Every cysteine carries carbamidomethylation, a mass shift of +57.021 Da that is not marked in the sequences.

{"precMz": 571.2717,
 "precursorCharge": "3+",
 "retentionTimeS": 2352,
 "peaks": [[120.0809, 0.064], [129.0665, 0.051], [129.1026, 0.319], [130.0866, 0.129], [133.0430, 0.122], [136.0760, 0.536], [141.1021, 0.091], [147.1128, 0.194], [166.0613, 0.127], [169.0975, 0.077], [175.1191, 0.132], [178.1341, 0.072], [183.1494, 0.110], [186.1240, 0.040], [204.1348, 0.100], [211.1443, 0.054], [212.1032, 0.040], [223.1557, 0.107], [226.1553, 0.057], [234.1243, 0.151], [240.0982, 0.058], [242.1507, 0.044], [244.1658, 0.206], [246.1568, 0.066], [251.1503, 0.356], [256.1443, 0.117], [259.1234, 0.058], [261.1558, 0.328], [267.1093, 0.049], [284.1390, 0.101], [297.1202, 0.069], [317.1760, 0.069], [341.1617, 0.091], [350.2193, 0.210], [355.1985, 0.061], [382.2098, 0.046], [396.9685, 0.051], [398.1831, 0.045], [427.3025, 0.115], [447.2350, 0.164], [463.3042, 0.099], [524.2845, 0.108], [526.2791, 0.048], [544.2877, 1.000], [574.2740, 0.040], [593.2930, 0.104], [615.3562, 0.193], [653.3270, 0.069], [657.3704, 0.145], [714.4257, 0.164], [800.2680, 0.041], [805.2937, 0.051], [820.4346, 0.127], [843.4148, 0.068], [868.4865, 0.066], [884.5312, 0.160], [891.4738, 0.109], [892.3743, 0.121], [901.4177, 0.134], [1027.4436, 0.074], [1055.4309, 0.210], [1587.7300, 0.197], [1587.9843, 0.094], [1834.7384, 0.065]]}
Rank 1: LHEGHSCAYLPWGGK
Certainty: 0.99
Chemical formula: C77H110N22O21S
Calculated mass: 1710.7937 Da
Precursor error: -0.2 ppm
Explained intensity: 57%
Bonds covered: 10 of 14
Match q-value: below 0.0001
Species: Schistosoma mansoni
Neutral mass: 1710.793 Da
Residues whose order the peaks leave open: L1-H2, E3-H5, S6-C7
Identified fragments: 544.2877 is y5 | 136.0760 is imm. Y | 251.1503 is b2 | 261.1558 is y3 | 129.1026 is y1-H2O | 1055.4309 is b9 | 147.1128 is y1 | 447.2350 is y4 | 657.3704 is y6 | 130.0866 is y1-NH3 | 820.4346 is y7 | 133.0430 is imm. C(cam) | 892.3743 is b8 | 256.1443 is PW-CO internal | 183.1494 is LP-CO internal | 891.4738 is y8 | 223.1557 is a2 | 284.1390 is PW internal | 204.1348 is y2 | 341.1617 is PWG internal | 1027.4436 is a9 | 211.1443 is LP internal | 267.1093 is HE internal | 398.1831 is PWGG internal | 574.2740 is b5 | 186.1240 is y2-H2O

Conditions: The specimen is from Schistosoma mansoni. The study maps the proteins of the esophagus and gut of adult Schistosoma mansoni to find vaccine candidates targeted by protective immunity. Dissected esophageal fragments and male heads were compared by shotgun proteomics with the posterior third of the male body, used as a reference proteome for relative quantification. The sample: material: esophageal fragment; time: adult, 45 days after mouse infection. Enzyme: trypsin.